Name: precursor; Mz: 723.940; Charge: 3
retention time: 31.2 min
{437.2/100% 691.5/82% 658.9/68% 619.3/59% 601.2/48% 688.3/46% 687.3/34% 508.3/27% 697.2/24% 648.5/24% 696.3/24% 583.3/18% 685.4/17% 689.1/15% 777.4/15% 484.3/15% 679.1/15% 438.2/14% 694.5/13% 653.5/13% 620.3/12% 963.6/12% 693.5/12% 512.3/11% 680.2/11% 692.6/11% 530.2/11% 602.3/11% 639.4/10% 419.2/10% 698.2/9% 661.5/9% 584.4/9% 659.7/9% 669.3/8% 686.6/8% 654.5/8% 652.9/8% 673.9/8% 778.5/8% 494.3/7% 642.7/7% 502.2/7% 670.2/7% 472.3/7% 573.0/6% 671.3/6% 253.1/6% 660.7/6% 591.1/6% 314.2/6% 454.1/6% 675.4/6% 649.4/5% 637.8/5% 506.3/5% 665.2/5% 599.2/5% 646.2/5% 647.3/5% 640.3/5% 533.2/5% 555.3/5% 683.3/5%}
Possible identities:
* KDSNELS(ph)DS(ph)AGEEDSADLK (75%)
* KDS(ph)NELSDS(ph)AGEEDSADLK (10%)
Species: Homo sapiens
Neutral mass: 2168.798 Da
Fragment assignments, assuming the first: 777.4 = y7; 601.2 = y11++; 658.9 = y12++ +D; 687.3 = b6; 697.2 = b12++; 693.5 = y13-H3PO4++; 314.2 = b3-NH3; 669.3 = b6-H2O; 555.3 = b10-H3PO4++; 688.3 = b12-H2O++; 648.5 = y6 or b12-H3PO4++; 963.6 = y9 or b18-H3PO4++; 691.5 = precursor-H3PO4+++; 778.5 = y7 isotope

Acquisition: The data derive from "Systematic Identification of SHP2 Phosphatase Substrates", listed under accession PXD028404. Sample species: Homo sapiens. EGF-stimulated HEK293 cells; tryptic digestion; phosphopeptides enriched by PolyMAC after immunoprecipitation, or by PT66 pY antibody plus PolyMAC for global analysis; LC-MS/MS on LTQ Orbitrap Velos; Proteome Discoverer 2.2. Experimental condition: strain: HEK293 SHP2 knockout; material: cells; genotype: SHP2 C459S/D425A substrate-trapping mutant; treatment: EGF; extract: global, PT66 phosphotyrosine antibody and PolyMAC enrichment. Enzymatic digestion was performed using trypsin. Tandem mass spectra were obtained on LTQ Orbitrap Velos by means of CID fragmentation. MS2 resolution: low (0.5 m/z tolerance).